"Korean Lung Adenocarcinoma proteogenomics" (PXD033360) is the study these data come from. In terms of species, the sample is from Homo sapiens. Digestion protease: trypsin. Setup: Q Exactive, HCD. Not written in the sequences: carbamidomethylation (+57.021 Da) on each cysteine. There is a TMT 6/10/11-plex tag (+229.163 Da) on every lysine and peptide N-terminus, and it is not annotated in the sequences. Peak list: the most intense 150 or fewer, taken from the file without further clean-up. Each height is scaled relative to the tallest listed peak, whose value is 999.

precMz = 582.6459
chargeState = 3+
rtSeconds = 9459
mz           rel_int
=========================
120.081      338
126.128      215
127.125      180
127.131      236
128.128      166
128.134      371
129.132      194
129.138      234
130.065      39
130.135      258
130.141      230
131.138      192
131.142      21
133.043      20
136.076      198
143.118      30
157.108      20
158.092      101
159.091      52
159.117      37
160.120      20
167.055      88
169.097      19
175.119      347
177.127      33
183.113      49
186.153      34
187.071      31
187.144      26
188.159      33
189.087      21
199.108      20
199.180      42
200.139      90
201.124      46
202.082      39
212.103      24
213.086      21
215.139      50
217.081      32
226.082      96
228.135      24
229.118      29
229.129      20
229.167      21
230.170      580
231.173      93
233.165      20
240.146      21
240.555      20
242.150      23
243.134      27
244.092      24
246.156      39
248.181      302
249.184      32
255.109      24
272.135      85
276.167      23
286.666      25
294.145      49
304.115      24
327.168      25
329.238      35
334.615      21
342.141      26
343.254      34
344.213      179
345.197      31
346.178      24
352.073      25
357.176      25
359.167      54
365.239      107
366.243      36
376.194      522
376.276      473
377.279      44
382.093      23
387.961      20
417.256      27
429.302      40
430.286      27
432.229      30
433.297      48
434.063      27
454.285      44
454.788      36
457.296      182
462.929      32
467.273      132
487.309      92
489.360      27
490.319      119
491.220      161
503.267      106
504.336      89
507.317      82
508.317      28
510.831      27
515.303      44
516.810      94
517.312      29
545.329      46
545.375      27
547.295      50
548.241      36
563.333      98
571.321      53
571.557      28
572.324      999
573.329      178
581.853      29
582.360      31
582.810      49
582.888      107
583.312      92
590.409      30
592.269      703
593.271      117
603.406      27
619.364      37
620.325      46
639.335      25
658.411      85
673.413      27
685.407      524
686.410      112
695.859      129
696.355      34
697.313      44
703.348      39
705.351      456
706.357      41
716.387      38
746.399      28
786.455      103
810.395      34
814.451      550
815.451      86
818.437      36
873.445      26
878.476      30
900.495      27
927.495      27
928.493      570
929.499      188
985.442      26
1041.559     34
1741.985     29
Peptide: NLDLENLITDSNR
Est. probability: 99%
PTMs: only the fixed ones
Formula: C70[13C]4H125N20[15N]O27
Calculated mass: 1744.9158 Da
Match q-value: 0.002
Peptide ends: one end was not made by the enzyme
Matched peaks:
175.12  y_1
376.19  y_3
491.22  y_4
592.27  y_5
705.35  y_6
818.44  y_7
344.21  b_1
457.30  b_2
572.32  b_3
685.41  b_4
814.45  b_5
928.49  b_6
157.11  y_1-H2O
158.09  y_1-NH3
272.14  y_2-NH3
359.17  y_3-NH3
429.30  a_2
786.46  a_5
900.50  a_6
187.14  int(IT-CO)
189.09  int(TD-CO)
200.14  int(NL-CO)
201.12  int(LD-CO)
202.08  int(SN)
215.14  int(IT)
217.08  int(TD)
226.08  int(EN-H2O)
228.14  int(NL)
229.12  int(LD)
243.13  int(LE)
244.09  int(EN)
304.12  int(TDS)
357.18  int(LEN)
230.17  intact tag
126.13  reporter
127.13  reporter
127.13  reporter
128.13  reporter
128.13  reporter
129.13  reporter
129.14  reporter
130.14  reporter
130.14  reporter
131.14  reporter
131.14  reporter
231.17  intact tag iso1
573.33  b_3 iso1
593.27  y_5 iso1
686.41  b_4 iso1
706.36  y_6 iso1
815.45  b_5 iso1
929.50  b_6 iso1